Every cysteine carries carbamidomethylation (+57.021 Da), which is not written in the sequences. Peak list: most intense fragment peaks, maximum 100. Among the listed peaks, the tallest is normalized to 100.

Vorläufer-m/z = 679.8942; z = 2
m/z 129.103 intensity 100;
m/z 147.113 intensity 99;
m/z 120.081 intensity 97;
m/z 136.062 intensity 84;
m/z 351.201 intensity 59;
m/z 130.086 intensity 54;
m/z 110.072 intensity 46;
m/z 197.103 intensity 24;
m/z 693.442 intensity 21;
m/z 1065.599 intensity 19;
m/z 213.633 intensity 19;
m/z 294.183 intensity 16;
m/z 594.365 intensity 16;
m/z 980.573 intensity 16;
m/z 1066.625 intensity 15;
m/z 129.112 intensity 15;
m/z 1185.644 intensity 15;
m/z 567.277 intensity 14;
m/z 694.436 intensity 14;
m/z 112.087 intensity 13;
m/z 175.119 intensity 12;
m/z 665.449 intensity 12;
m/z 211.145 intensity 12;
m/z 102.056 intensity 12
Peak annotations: 102.056 is immonium E | 112.087 is immonium R-NH3 | 120.081 is immonium F | 129.103 is y1-H2O | 129.112 is immonium R | 130.086 is y1-NH3 | 147.113 is y1 | 197.103 is b2-NH3 | 211.145 is internal-PL | 294.183 is y2 | 351.201 is y3 | 567.277 is y5 | 594.365 is b6 | 665.449 is a7 | 693.442 is b7 | 1065.599 is b11
Matches:
- GRAPLVVVSEGFK 99%
Elemental formula: C62H103N17O17 | Theoretical neutral mass: 1357.7718 Da

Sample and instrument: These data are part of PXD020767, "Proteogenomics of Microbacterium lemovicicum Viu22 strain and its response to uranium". The sample analysed here came from Microbacterium sp. LEw-1055. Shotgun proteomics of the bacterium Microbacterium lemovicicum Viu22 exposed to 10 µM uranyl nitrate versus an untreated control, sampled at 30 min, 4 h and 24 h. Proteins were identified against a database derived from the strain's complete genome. Sample details: strain: Viu22. Enzyme used for proteolysis: trypsin. The mass spectrometer used for acquisition was Q Exactive HF.